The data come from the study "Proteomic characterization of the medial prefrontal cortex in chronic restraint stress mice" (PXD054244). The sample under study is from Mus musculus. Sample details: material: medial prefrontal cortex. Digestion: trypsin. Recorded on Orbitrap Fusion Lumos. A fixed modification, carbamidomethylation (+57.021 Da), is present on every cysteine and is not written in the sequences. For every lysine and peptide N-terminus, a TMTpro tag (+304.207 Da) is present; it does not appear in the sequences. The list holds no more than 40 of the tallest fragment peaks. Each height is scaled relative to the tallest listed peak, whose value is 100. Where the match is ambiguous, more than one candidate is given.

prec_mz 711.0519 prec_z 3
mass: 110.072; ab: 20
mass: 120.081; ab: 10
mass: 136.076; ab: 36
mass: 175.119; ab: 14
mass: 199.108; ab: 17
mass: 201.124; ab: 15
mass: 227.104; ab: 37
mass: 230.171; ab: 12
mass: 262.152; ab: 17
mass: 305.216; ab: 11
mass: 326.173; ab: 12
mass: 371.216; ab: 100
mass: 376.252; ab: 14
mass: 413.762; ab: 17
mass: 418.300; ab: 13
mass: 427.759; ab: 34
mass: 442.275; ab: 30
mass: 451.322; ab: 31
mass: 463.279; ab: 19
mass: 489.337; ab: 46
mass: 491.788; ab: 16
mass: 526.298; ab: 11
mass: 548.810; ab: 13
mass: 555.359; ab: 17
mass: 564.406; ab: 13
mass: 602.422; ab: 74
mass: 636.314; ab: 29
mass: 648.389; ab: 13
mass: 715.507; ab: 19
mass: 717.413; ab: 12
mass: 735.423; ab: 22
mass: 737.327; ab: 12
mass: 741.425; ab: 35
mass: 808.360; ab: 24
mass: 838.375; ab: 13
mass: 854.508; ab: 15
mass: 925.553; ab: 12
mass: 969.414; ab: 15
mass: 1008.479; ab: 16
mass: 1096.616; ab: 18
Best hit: ALLISTGYSLGDAEFNR, confident
PTMs: only the fixed ones | Precursor mass error: +2.7 ppm | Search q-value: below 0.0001 | Protein match: Actinin alpha 4 (Actn4, A0A1L1SV25) | Position in protein: 818-834 | Taxon: Mus musculus | Neutral mass: 2130.134 Da
Peak annotations: 120.081 Imm-F; 136.076 Imm-Y; 175.119 y1+; 305.216 whole tag; 376.252 b1+; 489.337 b2+; 602.422 b3+; 636.314 y5+; 715.507 b4+; 808.360 y7+; 1008.479 y9+
Likely also present: ITESIGCVMTGMTADSR, 3+, precursor 711.68. Ions: 262.152 y2+; 648.389 b3+; 735.423 b4+; 737.327 y7+; 838.375 y8+; 969.414 y9+